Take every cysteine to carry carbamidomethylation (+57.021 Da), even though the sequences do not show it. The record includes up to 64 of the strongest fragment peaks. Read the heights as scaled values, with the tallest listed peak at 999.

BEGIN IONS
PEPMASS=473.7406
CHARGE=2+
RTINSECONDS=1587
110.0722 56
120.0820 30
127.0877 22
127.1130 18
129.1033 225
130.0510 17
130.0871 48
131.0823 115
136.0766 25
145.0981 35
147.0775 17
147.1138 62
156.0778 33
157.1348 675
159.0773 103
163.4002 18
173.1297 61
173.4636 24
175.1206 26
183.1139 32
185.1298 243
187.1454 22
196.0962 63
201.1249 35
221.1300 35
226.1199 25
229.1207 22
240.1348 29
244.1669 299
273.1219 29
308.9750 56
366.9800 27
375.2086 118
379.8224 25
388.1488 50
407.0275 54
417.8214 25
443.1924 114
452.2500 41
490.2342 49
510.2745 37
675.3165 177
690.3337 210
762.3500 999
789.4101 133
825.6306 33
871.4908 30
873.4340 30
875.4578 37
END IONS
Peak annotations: 129.1033 = y1-H2O+; 130.0871 = y1-NH3+; 147.1138 = y1+; 157.1348 = a2+; 173.1297 = int. LS-CO; 183.1139 = int. LS-H2O; 185.1298 = b2+; 201.1249 = int. LS; 244.1669 = y2+; 273.1219 = int. SGQ; 375.2086 = y3+; 388.1488 = int. SGQD; 490.2342 = y4+; 675.3165 = y6+; 762.3500 = y7+
Sequences that fit:
  ALSGQDMPK, probability 99%
Chemical formula: C39H67N11O14S | Calculated monoisotopic mass: 945.4590 Da | Observed mass: 945.467 Da

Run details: The sample was obtained from Homo sapiens. Fragmentation = HCD.